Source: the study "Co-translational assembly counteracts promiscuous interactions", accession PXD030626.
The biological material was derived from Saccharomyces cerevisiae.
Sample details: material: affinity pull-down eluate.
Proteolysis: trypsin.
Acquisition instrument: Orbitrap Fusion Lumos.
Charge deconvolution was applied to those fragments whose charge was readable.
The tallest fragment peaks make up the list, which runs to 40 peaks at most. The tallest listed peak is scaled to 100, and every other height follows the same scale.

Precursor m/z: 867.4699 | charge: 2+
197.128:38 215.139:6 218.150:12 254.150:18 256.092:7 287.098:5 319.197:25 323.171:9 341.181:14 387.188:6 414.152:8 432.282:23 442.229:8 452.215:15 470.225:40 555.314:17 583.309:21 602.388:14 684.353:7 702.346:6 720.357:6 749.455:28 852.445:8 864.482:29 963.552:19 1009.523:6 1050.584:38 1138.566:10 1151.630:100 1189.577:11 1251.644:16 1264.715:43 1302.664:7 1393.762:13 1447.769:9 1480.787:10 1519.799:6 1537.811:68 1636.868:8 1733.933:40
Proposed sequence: PVGSEITSVDFGILTAK
Confidence in the match: near certain, 99%
Mods: none
Mass error: +0.3 ppm
Explained intensity: 90%
Backbone bonds with an ion: 15 of 16
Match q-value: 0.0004
Order not fixed by the main ion series: A16-K17
Identified fragments:
b2+ 197.13
int IT 215.14
y2+ 218.15
b3+ 254.15
y3+ 319.20
b4-H2O+ 323.17
b4+ 341.18
int GSEI 387.19
y4+ 432.28
a5+ 442.23
b5-H2O+ 452.22
b5+ 470.23
a6+ 555.31
b6+ 583.31
y6+ 602.39
b7+ 684.35
y7+ 749.46
b9-H2O+ 852.45
y8+ 864.48
y9+ 963.55
y10+ 1050.58
y11+ 1151.63
b12+ 1189.58
y12+ 1264.72
b13+ 1302.66
y13+ 1393.76
y14+ 1480.79
y15-H2O+ 1519.80
y15+ 1537.81
y16+ 1636.87
parent+ 1733.93